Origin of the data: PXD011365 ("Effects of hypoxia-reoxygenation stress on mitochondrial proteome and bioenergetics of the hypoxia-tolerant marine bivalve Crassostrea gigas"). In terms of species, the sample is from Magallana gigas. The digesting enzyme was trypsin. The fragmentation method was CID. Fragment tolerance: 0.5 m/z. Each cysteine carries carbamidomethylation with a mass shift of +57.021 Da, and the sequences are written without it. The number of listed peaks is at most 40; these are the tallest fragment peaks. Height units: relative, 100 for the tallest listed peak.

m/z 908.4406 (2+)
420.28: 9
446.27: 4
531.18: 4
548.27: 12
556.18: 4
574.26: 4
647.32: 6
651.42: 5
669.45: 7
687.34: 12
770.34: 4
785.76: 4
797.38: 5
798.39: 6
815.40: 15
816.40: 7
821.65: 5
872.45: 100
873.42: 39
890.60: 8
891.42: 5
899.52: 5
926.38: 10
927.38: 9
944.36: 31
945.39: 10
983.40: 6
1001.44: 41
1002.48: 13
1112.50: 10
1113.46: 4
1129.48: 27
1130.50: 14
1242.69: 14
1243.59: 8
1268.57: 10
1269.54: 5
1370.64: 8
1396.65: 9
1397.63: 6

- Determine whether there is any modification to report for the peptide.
  No reportable modification.

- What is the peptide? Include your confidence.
  SSAAEQLQEPQVQGSEK
Conf.: 99%
Could also be: nothing close

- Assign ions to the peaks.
  872.45 is y8, 1001.44 is y9, 873.42 is y8 isotope, 944.36 is b9, 1129.48 is y10, 815.40 is b8, 1130.50 is y10 isotope, 1242.69 is y11, 1002.48 is y9 isotope, 687.34 is b7, 548.27 is y5, 1268.57 is b12, 945.39 is b9 isotope, 926.38 is b9-H2O, 1112.50 is y10-NH3, 420.28 is y4, 1396.65 is b13, 1243.59 is y11 isotope, 1370.64 is y12, 669.45 is b7-H2O, 816.40 is b8 isotope, 798.39 is b8-NH3, 983.40 is y9-H2O, 1397.63 is b13 isotope, 647.32 is y6, 797.38 is b8-H2O, 899.52 is precursor-H2O++, 821.65 is y15++, 1269.54 is b12 isotope, 556.18 is b6-H2O, 1113.46 is y10-NH3 isotope, 531.18 is y5-NH3, 446.27 is b5, 574.26 is b6

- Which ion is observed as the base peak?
  What appears at m/z 872.45 is y8, namely the last 8 residues (PQVQGSEK), charge 1+.

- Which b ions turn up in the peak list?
  b5, b6, b7, b8, b9, b12 and b13.